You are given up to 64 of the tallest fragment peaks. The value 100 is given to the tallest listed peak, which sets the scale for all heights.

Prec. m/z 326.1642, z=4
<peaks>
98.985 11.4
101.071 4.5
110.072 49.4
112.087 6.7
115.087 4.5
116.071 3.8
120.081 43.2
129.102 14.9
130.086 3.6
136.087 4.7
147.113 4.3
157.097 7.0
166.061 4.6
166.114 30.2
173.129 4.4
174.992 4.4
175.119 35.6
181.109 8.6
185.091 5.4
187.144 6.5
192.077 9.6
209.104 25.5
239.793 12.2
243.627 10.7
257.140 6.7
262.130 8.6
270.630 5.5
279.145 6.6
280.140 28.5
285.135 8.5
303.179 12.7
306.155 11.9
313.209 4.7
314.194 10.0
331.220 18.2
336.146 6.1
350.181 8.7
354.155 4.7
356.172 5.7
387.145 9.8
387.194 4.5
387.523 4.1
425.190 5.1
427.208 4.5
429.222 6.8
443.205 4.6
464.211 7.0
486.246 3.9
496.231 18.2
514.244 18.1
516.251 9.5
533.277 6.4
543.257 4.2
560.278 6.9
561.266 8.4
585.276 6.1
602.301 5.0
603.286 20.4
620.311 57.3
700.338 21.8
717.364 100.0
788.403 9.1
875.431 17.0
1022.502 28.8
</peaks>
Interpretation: AAHFSAPSSDRR - secure
Mods: none
Molecular formula: C54H84N20O18
Calculated mass: 1300.6272 Da
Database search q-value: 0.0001
Order not shown by the fragments: S9-D10
Peak annotations: imm. H 110.072, imm. R-17 112.087, a2 115.087, imm. F 120.081, internal PS-28 157.097, y2^2 166.114, y1 175.119, internal AH-28 181.109, internal PS 185.091, internal AH 209.104, y6^3 239.793, internal HF-28 257.140, b3-18 262.130, b3 280.140, internal HF 285.135, y2-18 313.209, y2-17 314.194, y2 331.220, y6-18^2 350.181, internal AHF 356.172, y10^3 387.194, b4 427.208, y3-17 429.222, internal AHFS 443.205, a5 486.246, b5-18 496.231, b5 514.244, y4-17 516.251, y4 533.277, internal PSSDR 543.257, b6 585.276, y5-18 602.301, y5-17 603.286, y5 620.311, y6-17 700.338, y6 717.364, y7 788.403, y8 875.431, y9 1022.502

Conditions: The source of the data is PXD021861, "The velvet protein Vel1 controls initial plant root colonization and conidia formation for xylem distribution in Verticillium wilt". The sample was obtained from Verticillium dahliae JR2. Mycelium grown 72 h in potato dextrose medium; lysate GFP-Trap pull-down, glycine elution, chloroform-methanol precipitation, RapiGest, trypsin digestion, StageTip cleanup; nanoLC on PepMap C18 50 cm column, Q Exactive HF, HCD, label-free quantification. Conditions of this sample: strain: JR2; material: mycelium; medium: potato dextrose medium; time: 72 h growth; extract: GFP-Trap affinity pull-down. Cleavage enzyme: trypsin. The mass spectrometer was Q Exactive HF. Fragment peaks have been charge-reduced to 1+ wherever their charge could be determined.